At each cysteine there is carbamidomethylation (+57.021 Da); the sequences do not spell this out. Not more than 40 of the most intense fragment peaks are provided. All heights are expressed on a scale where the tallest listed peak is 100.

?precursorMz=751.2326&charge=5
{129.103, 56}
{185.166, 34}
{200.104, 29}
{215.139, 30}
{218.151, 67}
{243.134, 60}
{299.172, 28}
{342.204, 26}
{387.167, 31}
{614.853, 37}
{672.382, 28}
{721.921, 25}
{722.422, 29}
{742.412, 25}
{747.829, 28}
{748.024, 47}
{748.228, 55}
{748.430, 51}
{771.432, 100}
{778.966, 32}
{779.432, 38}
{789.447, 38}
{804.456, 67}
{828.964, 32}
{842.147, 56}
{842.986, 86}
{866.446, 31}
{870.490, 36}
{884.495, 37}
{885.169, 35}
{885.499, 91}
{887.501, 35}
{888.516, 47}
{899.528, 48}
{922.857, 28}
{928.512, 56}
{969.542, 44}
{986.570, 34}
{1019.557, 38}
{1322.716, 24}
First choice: QFQLKEIVLELVAQVLEHKAIGFVMVDAKKEAK
ID confidence: 0.90
Mods: none; Molecular formula: C173H287N43O47S; Cleavages seen: 11 of 32; Protein: Calsequestrin-2 (CASQ2, O14958); Residues: 69-101; Taxon: Homo sapiens; Residues the ladder does not order: Q1-I7, A13-I21, G22-V24, D27-E31, A32-K33
Assignments: 218.151 y2, 789.447 y7, 888.516 y8, 1019.557 y9, 1322.716 y12, 771.432 y21^3, 804.456 y22^3, 842.147 y23^3, 885.169 y24^3, 922.857 y25^3, 887.501 b7, 986.570 b8, 614.853 b10^2, 129.103 y1-18, 387.167 b3-17, 969.542 b8-17, 747.829 parent-17^5, 200.104 int. AQ, 215.139 int. EI-28, 243.134 int. EI, 299.172 int. VAQ, 342.204 int. EIV, 748.024 parent-17^5 isotope, 748.228 parent-17^5 2nd isotope, 748.430 parent-17^5 3rd isotope, 885.499 y24^3 isotope

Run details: The biological source of the sample is Homo sapiens. Protease for the digest: trypsin. Fragmentation was carried out by HCD.